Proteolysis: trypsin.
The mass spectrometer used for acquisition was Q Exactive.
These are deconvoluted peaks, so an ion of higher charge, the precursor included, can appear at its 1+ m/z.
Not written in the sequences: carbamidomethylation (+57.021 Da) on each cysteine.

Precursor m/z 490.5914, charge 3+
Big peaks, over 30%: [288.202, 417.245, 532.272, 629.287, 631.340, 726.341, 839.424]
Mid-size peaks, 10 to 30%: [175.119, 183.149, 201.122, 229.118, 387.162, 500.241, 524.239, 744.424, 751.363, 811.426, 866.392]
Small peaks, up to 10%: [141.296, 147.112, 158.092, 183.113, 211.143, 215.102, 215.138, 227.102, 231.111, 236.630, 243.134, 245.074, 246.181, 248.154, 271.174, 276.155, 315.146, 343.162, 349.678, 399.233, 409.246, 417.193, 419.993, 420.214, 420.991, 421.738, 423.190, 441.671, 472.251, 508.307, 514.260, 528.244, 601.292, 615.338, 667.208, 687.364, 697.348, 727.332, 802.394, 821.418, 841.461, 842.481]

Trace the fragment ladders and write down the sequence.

With a charge of 3+, the precursor at m/z 490.5914 amounts to 1468.752 Da as a neutral molecule.

Here is the y series, read from the C-terminus and starting from water plus a proton (19.018):
y1 175.119: +156.101 = R
y2 288.202: +113.083 = L/I
y3 417.245: +129.043 = E
y4 532.272: +115.027 = D
y5 631.340: +99.068 = V
y6 744.424: +113.084 = L/I
Mass difference, last y ion to MH+: 725.34 = residues left unassigned

Beginning at a proton (1.007), read the b ions from the N-terminus:
b? 387.162: +386.155 = residues left unassigned
b? 500.241: +113.079 = L/I
b? 629.287: +129.046 = E
b? 726.341: +97.054 = P
b? 839.424: +113.083 = L/I

From these steps alone: [386.155]LEPLVDELR. Any L could be I.

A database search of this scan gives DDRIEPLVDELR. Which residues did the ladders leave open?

- DDR: calculated 386.155, observed 386.155
Total: 1468.752 Da calculated, 1468.752 Da from the precursor.

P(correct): 99%
Explained peaks:
  158.092 y1-NH3
  175.119 y1
  183.149 int(PL-CO)
  211.143 int(PL)
  215.102 int(VD)
  215.138 int(IE-CO)
  227.102 int(EP)
  243.134 int(IE)
  245.074 int(DE)
  271.174 y2-NH3
  288.202 y2
  315.146 b5++
  387.162 b3
  399.233 y3-H2O
  417.245 y3
  420.214 b7++
  472.251 a4
  500.241 b4
  514.260 y4-H2O
  532.272 y4
  601.292 a5
  629.287 b5
  631.340 y5
  726.341 b6
  744.424 y6
  811.426 a7
  821.418 b7-H2O
  839.424 b7